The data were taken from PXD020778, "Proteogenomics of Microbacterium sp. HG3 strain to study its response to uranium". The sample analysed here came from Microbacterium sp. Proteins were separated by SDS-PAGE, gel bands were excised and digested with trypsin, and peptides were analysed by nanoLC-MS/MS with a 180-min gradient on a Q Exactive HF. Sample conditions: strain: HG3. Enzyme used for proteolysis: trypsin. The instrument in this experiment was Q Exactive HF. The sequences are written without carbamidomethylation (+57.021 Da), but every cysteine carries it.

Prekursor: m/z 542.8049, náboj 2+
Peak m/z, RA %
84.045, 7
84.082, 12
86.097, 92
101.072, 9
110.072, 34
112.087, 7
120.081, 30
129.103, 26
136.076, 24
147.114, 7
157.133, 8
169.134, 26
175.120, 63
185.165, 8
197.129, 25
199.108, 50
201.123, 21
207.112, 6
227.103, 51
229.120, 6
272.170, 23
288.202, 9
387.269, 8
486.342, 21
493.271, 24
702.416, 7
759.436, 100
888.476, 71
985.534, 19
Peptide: VPEGTDVVIR
Match probability: 0.99
Formula: C47H81N13O16 | Monoisotopic mass: 1083.5924 Da | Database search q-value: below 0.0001 | Measured neutral mass: 1083.595 Da
Peak labels: y7 at 759.436 | L/I immonium at 86.097 | y8 at 888.476 | y1 at 175.120 | PE internal at 227.103 | PE-CO internal at 199.108 | a2 at 169.134 | b2 at 197.129 | y9²⁺ at 493.271 | y4 at 486.342 | y9 at 985.534 | y2 at 288.202 | y3 at 387.269 | E-H2O immonium at 84.045 | y6 at 702.416 | R-NH3 immonium at 112.087